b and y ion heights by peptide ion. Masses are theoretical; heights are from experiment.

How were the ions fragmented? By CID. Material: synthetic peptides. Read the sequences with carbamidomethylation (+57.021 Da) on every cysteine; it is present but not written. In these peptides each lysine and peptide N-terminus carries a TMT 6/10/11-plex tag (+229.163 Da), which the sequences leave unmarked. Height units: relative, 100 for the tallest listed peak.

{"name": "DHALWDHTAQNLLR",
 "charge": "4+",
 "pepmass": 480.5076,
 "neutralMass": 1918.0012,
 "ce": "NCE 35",
 "ions": {"175.119": [6, "y1"], "241.632": [42, "b2^2"], "277.150": [54, "b3^2"], "288.203": [14, "y2"], "322.198": [3, "y5^2"], "333.692": [30, "b4^2"], "345.197": [24, "b1"], "357.716": [1, "y6^2"], "368.852": [14, "b7^3"], "401.287": [10, "y3"], "402.535": [41, "b8^3"], "408.240": [6, "y7^2"], "418.551": [1, "y10^3"], "426.732": [23, "b5^2"], "456.246": [6, "y11^3"], "468.900": [13, "b10^3"], "482.256": [8, "b2"], "484.245": [7, "b6^2"], "506.914": [15, "b11^3"], "515.330": [27, "y4"], "525.611": [17, "y13^3"], "534.283": [8, "y9^2"], "544.609": [4, "b12^3"], "552.775": [17, "b7^2"], "553.293": [45, "b3"], "582.304": [4, "b13^3"], "603.299": [4, "b8^2"], "627.323": [100, "y10^2"], "638.817": [6, "b9^2"], "643.389": [42, "y5"], "666.377": [11, "b4"], "683.865": [63, "y11^2"], "702.847": [10, "b10^2"], "714.426": [21, "y6"], "719.383": [17, "y12^2"], "759.868": [15, "b11^2"], "815.473": [7, "y7"], "816.410": [7, "b12^2"], "852.457": [1, "b5"], "967.484": [4, "b6"]}}

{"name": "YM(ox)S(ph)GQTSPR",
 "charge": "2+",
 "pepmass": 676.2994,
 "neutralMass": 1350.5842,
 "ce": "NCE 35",
 "ions": {"230.629": [5, "y4^2"], "272.172": [13, "y2"], "359.204": [14, "y3"], "393.234": [4, "b1"], "460.251": [11, "y4"], "540.269": [3, "b2"], "588.310": [5, "y5"], "645.331": [100, "y6"], "707.267": [1, "b3"], "812.330": [4, "y7"], "892.347": [8, "b5"], "959.365": [3, "y8"], "993.395": [1, "b6"], "1080.427": [2, "b7"], "1177.480": [1, "b8"]}}

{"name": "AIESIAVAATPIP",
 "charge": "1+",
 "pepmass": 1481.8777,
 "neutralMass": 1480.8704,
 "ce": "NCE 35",
 "ions": {"543.334": [2, "b3"], "630.366": [7, "b4"], "743.450": [10, "b5"], "814.487": [29, "b6"], "913.556": [50, "b7"], "984.593": [51, "b8"], "1055.630": [52, "b9"], "1156.677": [100, "b10"], "1253.730": [8, "b11"], "1366.814": [29, "b12"]}}

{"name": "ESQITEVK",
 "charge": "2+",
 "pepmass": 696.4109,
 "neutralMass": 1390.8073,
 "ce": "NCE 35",
 "ions": {"353.221": [1, "y4^2"], "359.213": [19, "b1"], "376.276": [37, "y1"], "446.245": [9, "b2"], "473.792": [2, "y6^2"], "475.344": [35, "y2"], "517.308": [1, "y7^2"], "574.303": [28, "b3"], "604.387": [13, "y3"], "687.387": [100, "b4"], "705.434": [23, "y4"], "788.435": [10, "b5"], "818.518": [19, "y5"], "917.478": [33, "b6"], "946.577": [7, "y6"], "1016.546": [28, "b7"], "1033.609": [30, "y7"]}}